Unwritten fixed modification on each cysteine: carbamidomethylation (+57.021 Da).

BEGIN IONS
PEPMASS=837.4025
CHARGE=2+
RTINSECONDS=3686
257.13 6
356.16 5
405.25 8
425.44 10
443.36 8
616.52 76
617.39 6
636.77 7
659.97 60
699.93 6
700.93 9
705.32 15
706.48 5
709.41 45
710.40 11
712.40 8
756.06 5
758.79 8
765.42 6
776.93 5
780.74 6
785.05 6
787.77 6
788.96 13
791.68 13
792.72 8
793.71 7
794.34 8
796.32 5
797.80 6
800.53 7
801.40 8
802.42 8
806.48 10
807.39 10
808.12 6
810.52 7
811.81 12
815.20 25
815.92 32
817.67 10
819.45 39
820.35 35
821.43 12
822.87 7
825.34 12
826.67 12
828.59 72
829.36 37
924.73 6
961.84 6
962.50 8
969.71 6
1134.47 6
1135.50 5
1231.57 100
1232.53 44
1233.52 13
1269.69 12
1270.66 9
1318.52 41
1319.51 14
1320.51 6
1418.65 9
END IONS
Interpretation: LE[Methyl]VSPGDEQSNVETR
Assignment confidence: probable, 90%
Mods: methylation on E2
Intensity explained: 52%
Neutral mass: 1672.790 Da
Residues the ladder does not order: L1-E2, G6-D7, E8-Q9, S10-V12, E13-R15
Ion assignments: 257.13 is b2; 356.16 is b3; 405.25 is y3; 443.36 is b4; 616.52 is y11^2; 659.97 is y12^2; 705.32 is y6; 706.48 is y6 isotope; 709.41 is y13^2; 712.40 is b7; 828.59 is precursor-18^2; 962.50 is y8; 1134.47 is y10; 1231.57 is y11; 1232.53 is y11 isotope; 1269.69 is b12; 1270.66 is b12 isotope; 1318.52 is y12; 1319.51 is y12 isotope

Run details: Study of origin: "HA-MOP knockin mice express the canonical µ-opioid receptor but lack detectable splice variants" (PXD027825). Species of origin: Mus musculus. Experimental condition: material: brain HA immunoprecipitate, HA-MOP gel band; genotype: HA-MOP knock-in (HA-tagged Oprm1); treatment: morphine; dose: 30 mg/kg i.p; time: 30 min; extract: anti-HA immunoprecipitation, in-gel tryptic digest. Peptides were produced with trypsin as the protease. Note that the data were acquired on LTQ Orbitrap Velos with CID fragmentation. Fragment masses are of low resolution, good to about 0.5 m/z.